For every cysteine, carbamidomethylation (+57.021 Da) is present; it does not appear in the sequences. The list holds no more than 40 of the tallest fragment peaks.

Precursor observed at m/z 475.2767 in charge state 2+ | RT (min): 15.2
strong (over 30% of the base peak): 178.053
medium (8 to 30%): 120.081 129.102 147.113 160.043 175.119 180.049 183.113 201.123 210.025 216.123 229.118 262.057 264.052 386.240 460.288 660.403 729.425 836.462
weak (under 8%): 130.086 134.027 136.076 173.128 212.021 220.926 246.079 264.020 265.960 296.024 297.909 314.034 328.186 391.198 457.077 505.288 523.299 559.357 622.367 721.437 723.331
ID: LDVVHPAAK
Confidence in the match: confident
Calculated monoisotopic mass: 948.5393 Da; Precursor mass error: -0.4 ppm; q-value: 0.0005; Protein match: T-complex protein 1 subunit eta (CCT7, Q99832); Taxon: Homo sapiens; Observed mass: 948.539 Da
Marked peaks: 129.102 [y1-H2O], 130.086 [y1-NH3], 147.113 [y1], 201.123 [a2], 229.118 [b2], 328.186 [b3], 386.240 [y4], 523.299 [y5], 622.367 [y6], 721.437 [y7], 836.462 [y8]

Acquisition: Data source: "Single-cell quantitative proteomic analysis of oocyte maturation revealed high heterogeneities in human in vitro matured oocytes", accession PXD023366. This sample is of Homo sapiens origin. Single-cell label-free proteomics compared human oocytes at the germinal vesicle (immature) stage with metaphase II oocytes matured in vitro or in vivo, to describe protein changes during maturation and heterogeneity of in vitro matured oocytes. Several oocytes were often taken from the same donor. Proteins were subjected to digestion with trypsin. Spectra were acquired by HCD fragmentation; the instrument was Q Exactive HF.